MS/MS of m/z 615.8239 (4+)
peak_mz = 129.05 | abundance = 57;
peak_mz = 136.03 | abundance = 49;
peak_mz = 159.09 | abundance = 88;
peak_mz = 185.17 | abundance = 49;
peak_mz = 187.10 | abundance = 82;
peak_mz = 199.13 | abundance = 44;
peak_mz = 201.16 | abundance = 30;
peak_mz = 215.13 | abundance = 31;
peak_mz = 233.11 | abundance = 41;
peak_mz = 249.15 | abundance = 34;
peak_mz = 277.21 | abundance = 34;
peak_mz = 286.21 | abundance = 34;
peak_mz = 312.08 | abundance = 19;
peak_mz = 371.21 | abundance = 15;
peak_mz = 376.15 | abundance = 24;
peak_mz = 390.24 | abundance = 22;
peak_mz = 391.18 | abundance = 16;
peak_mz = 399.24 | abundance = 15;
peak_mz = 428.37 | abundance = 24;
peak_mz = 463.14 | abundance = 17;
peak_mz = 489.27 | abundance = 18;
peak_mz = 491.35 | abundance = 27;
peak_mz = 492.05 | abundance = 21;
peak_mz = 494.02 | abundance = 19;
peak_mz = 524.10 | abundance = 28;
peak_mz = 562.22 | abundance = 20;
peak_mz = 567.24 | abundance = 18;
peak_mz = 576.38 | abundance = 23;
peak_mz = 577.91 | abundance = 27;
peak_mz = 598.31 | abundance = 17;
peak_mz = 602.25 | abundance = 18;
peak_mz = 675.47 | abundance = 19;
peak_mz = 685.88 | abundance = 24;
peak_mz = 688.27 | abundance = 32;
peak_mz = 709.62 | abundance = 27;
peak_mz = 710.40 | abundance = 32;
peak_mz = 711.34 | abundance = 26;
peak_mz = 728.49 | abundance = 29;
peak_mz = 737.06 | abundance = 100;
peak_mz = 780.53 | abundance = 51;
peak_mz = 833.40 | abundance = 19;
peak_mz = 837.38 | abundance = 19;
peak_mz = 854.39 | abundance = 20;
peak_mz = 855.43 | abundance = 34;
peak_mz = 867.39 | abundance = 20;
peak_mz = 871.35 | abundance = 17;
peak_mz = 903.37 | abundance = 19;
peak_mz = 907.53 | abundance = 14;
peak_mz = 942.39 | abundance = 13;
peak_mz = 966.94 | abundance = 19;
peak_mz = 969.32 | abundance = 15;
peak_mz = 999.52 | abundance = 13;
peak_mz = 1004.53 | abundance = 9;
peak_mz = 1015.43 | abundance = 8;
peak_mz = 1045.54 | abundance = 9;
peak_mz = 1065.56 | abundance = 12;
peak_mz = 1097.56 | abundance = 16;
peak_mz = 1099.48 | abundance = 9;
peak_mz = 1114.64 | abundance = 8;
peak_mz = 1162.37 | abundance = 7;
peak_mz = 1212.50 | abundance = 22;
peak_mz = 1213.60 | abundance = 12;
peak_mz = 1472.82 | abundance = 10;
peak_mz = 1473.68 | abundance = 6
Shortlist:
  SVVLYIILSPYDNEQSDLVHR (99%)
PTMs: none; Molecular formula: C111H174N28O35; Theoretical neutral mass: 2459.2696 Da; Error: -1.3 ppm; Matched intensity: 41%; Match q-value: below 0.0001; Observed mass: 2459.266 Da; Order taken from the database: S1-V2, P10-Y11, N13-E14, Q15-D17, L18-V19, H20-R21
Identified fragments: 136.03 immonium Y; 159.09 a2; 187.10 b2; 286.21 b3; 312.08 y2; 371.21 a4; 399.24 b4; 524.10 y4; 562.22 b5; 675.47 b6; 688.27 y11²⁺ or y17³⁺; 737.06 y12²⁺; 780.53 y13²⁺; 837.38 y7-NH3 or y14²⁺; 854.39 y7; 969.32 b17²⁺; 1097.56 y9; 1212.50 y10; 1213.60 y10 M+1; 1472.82 y12; 1473.68 y12 M+1

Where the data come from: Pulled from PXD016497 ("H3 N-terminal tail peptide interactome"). This sample is of Xenopus laevis origin. Recorded for this sample: material: egg extract; extract: biotinylated H3.3 N-terminal tail peptide pull-down, streptavidin beads. enzyme=trypsin. Acquired on Orbitrap Fusion with HCD. Fragments were measured at unit resolution, so match them within 0.5 m/z.